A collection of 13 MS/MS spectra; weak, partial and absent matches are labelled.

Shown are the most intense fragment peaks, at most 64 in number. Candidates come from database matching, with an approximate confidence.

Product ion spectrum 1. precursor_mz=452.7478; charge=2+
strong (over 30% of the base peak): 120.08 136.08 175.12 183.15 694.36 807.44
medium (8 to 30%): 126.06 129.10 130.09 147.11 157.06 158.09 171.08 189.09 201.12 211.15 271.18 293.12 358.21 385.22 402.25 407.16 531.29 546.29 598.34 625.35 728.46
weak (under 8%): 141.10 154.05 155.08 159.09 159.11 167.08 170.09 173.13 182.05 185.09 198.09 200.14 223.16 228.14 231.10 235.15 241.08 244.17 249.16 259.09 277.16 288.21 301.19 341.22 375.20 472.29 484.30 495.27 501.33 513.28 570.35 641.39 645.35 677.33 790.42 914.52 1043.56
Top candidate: PLYENLR (high)
Elemental formula: C41H65N11O12 | From protein: Serine/threonine-protein kinase VRK1 (VRK1, Q99986) | Neutral mass: 903.481 Da
Identified fragments: y1 (175.12), y2 (288.21), y3 (402.25), y4 (531.29), y5 (694.36), y6 (807.44), b2 (211.15), y1-NH3 (158.09), y2-NH3 (271.18), y3-NH3 (385.22), y4-H2O (513.28), y5-NH3 (677.33), y6-NH3 (790.42), a2 (183.15), internal NL-CO (200.14), internal NL (228.14), internal LY-CO (249.16), internal LY (277.16), internal YE (293.12), internal YEN (407.16), immonium Y (136.08)

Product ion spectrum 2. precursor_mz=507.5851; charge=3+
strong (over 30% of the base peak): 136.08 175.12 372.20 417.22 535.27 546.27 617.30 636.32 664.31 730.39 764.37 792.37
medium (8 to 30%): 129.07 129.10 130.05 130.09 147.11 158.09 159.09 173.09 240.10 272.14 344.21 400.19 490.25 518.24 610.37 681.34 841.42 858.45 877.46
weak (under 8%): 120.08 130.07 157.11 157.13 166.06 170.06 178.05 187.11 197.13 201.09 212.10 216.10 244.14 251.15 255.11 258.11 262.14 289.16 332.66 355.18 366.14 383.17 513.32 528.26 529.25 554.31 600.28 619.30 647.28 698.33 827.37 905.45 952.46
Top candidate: EQTGN[Deamidated]LKQELDDK picked at isotope +2 (low); or EQTGNLKQ[Deamidated]ELDDK picked at isotope +2 (very low); or EQTGNLKQELDDK picked at isotope +3 (very low)
Neutral mass: 1519.733 Da (M+2 peak)
Identified fragments (best match): y1 (147.11), y2 (262.14), y5 (619.30), b2 (258.11), y1-H2O (129.10), y1-NH3 (130.09), b2-H2O (240.10)

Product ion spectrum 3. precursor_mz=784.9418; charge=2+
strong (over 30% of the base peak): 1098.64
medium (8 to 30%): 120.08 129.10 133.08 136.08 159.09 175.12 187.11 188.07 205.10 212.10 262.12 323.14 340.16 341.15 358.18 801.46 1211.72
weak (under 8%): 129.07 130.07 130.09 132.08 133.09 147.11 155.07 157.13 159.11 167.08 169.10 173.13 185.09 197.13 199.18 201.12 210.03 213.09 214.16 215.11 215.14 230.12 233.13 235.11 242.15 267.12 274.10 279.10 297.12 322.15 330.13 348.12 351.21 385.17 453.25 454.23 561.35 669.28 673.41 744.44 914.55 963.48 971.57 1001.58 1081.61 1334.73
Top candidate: QTQLPSLGAGLLQSR (high)
Elemental formula: C67H117N21O22 | From protein: Protein transport protein Sec24B (SEC24B, O95487) | Neutral mass: 1567.869 Da
Identified fragments: y1 (175.12), y6 (673.41), y7 (744.44), y8 (801.46), y9 (914.55), y10 (1001.58), y11 (1098.64), y12 (1211.72), b2 (230.12), b3 (358.18), y11-NH3 (1081.61), b2-H2O (212.10), b2-NH3 (213.09), b3-H2O (340.16), b3-NH3 (341.15), b4-H2O (453.25), b4-NH3 (454.23), internal GA (129.07), internal PS-H2O (167.08), internal SL-CO (173.13), internal PS (185.09), internal SL (201.12), internal QL-CO (214.16), internal QL (242.15)

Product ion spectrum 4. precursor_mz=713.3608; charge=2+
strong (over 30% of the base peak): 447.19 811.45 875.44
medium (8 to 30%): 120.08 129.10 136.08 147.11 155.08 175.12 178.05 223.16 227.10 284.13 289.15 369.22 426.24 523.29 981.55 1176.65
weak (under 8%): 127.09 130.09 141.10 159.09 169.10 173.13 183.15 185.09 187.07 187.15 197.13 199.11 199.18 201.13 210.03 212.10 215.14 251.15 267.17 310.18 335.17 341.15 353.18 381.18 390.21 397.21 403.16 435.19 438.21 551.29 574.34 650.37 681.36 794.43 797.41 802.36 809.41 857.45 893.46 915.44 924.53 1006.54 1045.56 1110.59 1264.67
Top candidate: PGPEGLPGM[Oxidation]ALGASR (medium); or PGPEGLP[Oxidation]GMALGASR (very low)
From protein: Tumor necrosis factor alpha-induced protein 3 (TNFAIP3, P21580) | Neutral mass: 1424.707 Da
Identified fragments (best match): y1 (175.12), y4 (390.21), y6 (574.34), y9 (875.44), y11 (1045.56), b2 (155.08), b4 (381.18), b5 (438.21), b6 (551.29), y9-CH4SO (811.45), y10-CH4SO (924.53), y11-CH4SO (981.55), y12-CH4SO (1110.59), y14-CH4SO (1264.67), a2 (127.09), a4 (353.18), a6 (523.29), prec-CH4SO 2+ (681.36)

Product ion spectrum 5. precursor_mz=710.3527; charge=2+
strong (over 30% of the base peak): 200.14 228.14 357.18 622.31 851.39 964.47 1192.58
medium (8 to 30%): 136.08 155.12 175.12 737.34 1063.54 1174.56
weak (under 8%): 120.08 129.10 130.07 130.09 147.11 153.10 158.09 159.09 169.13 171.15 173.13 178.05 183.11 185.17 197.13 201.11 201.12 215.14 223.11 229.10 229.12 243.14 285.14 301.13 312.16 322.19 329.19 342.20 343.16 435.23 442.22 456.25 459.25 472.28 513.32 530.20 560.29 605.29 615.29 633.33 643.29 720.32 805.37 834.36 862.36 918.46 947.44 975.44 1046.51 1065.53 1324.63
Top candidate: [Carbamidomethyl]-GLEVINDYHFR (medium)
Neutral mass: 1418.691 Da
Identified fragments: y1 (175.12), y2 (322.19), y3 (459.25), y4 (622.31), y5 (737.34), y6 (851.39), y7 (964.47), y8 (1063.54), y9 (1192.58), b2 (228.14), b3 (357.18), b4 (456.25), y1-NH3 (158.09), y3-NH3 (442.22), y4-NH3 (605.29), y5-NH3 (720.32), y6-NH3 (834.36), y7-NH3 (947.44), y8-NH3 (1046.51), y9-H2O (1174.56), a2 (200.14), a3 (329.19), internal EV-CO (201.12), internal LE-CO (215.14), internal EV (229.12), internal LE (243.14), internal HF (285.14), internal YH (301.13), internal LEV (342.20), internal IND (343.16), internal NDYH (530.20), immonium F (120.08), immonium Y (136.08)

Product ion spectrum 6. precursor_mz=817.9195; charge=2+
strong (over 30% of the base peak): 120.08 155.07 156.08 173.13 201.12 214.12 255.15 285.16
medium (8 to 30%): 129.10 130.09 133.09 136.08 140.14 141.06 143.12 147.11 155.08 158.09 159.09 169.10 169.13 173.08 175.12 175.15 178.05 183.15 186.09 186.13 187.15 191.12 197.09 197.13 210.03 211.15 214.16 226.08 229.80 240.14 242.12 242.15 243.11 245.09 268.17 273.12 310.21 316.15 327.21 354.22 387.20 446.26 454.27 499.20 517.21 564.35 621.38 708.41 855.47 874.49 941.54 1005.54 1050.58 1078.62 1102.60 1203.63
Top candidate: VNAFSNFFSGPIVVH (high)
Elemental formula: C78H111N19O20 | From protein: Receptor-type tyrosine-protein phosphatase C (PTPRC, P08575) | Neutral mass: 1633.824 Da
Identified fragments: y1 (156.08), y2 (255.15), y3 (354.22), y5 (564.35), y6 (621.38), y7 (708.41), y8 (855.47), y11 (1203.63), b2 (214.12), b3 (285.16), b2-NH3 (197.09), a2 (186.13), internal SGP (242.12), internal GPI (268.17), internal PIV (310.21), immonium F (120.08)

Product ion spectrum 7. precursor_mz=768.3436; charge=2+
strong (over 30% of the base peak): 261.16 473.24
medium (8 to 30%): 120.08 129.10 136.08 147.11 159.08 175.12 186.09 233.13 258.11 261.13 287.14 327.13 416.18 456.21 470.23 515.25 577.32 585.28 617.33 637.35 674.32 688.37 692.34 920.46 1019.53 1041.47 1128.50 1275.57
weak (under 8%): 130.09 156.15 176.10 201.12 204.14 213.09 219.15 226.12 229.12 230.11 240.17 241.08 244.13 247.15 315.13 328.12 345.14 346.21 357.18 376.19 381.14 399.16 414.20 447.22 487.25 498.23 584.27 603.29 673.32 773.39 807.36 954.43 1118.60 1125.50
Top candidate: PYFSSFDSGASTNR (high)
Elemental formula: C67H94N18O24 | From protein: Nucleoporin NUP42 (NUP42, O15504) | Neutral mass: 1534.673 Da
Identified fragments: y1 (175.12), y7 (692.34), y8 (807.36), y9 (954.43), y10 (1041.47), y11 (1128.50), y12 (1275.57), b2 (261.13), y7-H2O (674.32), a2 (233.13), immonium F (120.08), immonium Y (136.08)

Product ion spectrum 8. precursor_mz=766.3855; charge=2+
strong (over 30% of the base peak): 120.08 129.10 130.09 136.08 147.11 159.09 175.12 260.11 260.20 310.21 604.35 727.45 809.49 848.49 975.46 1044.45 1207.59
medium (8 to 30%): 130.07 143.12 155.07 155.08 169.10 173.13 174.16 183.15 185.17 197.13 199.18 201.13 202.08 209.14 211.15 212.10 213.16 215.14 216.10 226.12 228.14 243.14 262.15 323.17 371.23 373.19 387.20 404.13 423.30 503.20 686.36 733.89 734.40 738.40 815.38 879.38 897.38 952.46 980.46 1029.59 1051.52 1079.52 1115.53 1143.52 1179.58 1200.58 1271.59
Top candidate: RTDM[Oxidation]EFTFVQLK picked at isotope +1 (high)
Elemental formula: C68H107N17O21S | From protein: Keratin, type II cytoskeletal 80 (KRT80, Q6KB66) | Neutral mass: 1530.756 Da (M+1 peak)
Identified fragments: y1 (147.11), y2 (260.20), b3 (373.19), b7 (897.38), b8 (1044.45), b9 (1143.52), b10 (1271.59), y1-H2O (129.10), y1-NH3 (130.09), y3-NH3 (371.23), b4-NH3 (503.20), b7-H2O (879.38), b8-CH4SO (980.46), b9-CH4SO (1079.52), b10-CH4SO (1207.59), a9 (1115.53), prec-CH4SO 2+ (733.89), immonium F (120.08)

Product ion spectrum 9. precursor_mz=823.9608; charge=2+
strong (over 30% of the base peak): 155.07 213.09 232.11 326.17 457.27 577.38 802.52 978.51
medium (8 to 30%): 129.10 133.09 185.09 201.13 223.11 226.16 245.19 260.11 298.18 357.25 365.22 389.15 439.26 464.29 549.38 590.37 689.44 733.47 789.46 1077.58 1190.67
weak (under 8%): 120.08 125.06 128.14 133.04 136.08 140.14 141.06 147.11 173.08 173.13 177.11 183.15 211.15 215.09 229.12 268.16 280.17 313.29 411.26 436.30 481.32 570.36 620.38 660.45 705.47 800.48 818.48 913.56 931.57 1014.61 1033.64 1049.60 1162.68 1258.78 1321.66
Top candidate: C[Carbamidomethyl]VEPKPPGLVLPDLL (high)
Elemental formula: C76H127N17O21S | From protein: Synergin gamma (SYNRG, Q9UMZ2) | Neutral mass: 1645.907 Da
Identified fragments: y2 (245.19), y4 (457.27), y5 (570.36), y10 (1033.64), y12 (1258.78), b2 (260.11), b3 (389.15), b9 (978.51), b10 (1077.58), b11 (1190.67), y4-H2O (439.26), a1 (133.04), a2 (232.11), a10 (1049.60), a11 (1162.68), internal VEP (326.17), internal PPGL (365.22), internal PPGLV (464.29), internal PPGLVL (577.38), internal PKPPGL (590.37)

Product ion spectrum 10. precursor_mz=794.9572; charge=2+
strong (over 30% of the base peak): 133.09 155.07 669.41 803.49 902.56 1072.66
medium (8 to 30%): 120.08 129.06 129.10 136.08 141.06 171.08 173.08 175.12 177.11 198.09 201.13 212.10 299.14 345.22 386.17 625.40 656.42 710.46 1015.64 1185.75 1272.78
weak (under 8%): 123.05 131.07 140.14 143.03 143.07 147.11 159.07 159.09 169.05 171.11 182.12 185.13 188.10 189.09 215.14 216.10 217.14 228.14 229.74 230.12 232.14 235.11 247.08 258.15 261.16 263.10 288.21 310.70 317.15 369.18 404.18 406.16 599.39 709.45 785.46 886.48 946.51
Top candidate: STQSLGIVFGPTLLR (high)
Elemental formula: C72H121N19O21 | From protein: Rho GTPase-activating protein 15 (ARHGAP15, Q53QZ3) | Neutral mass: 1587.900 Da
Identified fragments: y1 (175.12), y2 (288.21), y5 (599.39), y6 (656.42), y7 (803.49), y8 (902.56), y9 (1015.64), y10 (1072.66), y11 (1185.75), y12 (1272.78), b2 (189.09), b3 (317.15), b4 (404.18), b2-H2O (171.08), b3-H2O (299.14), b4-H2O (386.17), internal LG (171.11), internal QS-CO (188.10), internal QS-H2O (198.09), internal SL (201.13), internal TQ-H2O (212.10), internal TL (215.14), internal QS (216.10), internal TQ (230.12), internal SLG (258.15), immonium F (120.08)

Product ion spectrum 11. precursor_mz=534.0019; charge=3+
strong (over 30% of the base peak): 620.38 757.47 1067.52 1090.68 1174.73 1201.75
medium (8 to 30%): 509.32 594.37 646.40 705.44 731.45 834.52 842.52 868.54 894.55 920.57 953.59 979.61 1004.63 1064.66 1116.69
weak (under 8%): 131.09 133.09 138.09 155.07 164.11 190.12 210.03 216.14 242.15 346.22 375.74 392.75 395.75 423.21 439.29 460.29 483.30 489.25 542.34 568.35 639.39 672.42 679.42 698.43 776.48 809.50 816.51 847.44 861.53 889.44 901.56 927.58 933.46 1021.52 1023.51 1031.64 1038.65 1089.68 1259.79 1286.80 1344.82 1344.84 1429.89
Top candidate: no reliable match
Neutral mass: 1598.984 Da

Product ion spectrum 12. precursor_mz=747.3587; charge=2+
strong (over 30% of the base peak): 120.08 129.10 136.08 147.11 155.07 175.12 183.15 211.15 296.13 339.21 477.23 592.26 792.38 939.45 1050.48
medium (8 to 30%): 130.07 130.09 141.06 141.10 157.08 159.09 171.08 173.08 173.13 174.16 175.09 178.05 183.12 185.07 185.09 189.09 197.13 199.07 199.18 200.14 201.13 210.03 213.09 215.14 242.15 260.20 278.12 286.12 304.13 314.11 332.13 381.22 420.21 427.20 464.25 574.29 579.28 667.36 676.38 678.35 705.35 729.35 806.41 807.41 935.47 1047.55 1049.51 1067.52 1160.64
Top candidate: ESPLQFSLN[Deamidated]GGSEK (high)
Elemental formula: C64H100N16O25 | From protein: Rap guanine nucleotide exchange factor 6 (RAPGEF6, Q8TEU7) | Neutral mass: 1492.703 Da
Identified fragments: y1 (147.11), y4 (420.21), y5 (477.23), y6 (592.26), y7 (705.35), y8 (792.38), y9 (939.45), y10 (1067.52), y1-H2O (129.10), y1-NH3 (130.09), y10-NH3 (1050.48), b2-H2O (199.07), b3-H2O (296.13), a2 (189.09), internal PLQ (339.21), immonium F (120.08)

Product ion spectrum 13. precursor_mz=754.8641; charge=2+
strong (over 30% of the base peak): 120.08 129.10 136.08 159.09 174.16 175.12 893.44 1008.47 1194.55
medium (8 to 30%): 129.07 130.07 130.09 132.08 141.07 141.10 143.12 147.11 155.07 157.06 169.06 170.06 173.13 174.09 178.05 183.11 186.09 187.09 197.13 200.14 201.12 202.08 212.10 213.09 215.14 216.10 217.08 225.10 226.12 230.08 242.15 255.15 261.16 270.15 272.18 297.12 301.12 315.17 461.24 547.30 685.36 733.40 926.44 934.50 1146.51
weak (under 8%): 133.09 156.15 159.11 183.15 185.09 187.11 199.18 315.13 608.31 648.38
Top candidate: NSLDTELQFAENK (medium)
Neutral mass: 1507.714 Da
Identified fragments: y1 (147.11), y2 (261.16), y4 (461.24), y5 (608.31), y10 (1194.55), b2 (202.08), b3 (315.17), y1-H2O (129.10), y1-NH3 (130.09), a2 (174.09), immonium F (120.08)

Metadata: Sample organism: Homo sapiens. The peptides result from digestion with trypsin. The mass spectrometer was Q Exactive. Fragment peaks have been charge-reduced to 1+ wherever their charge could be determined.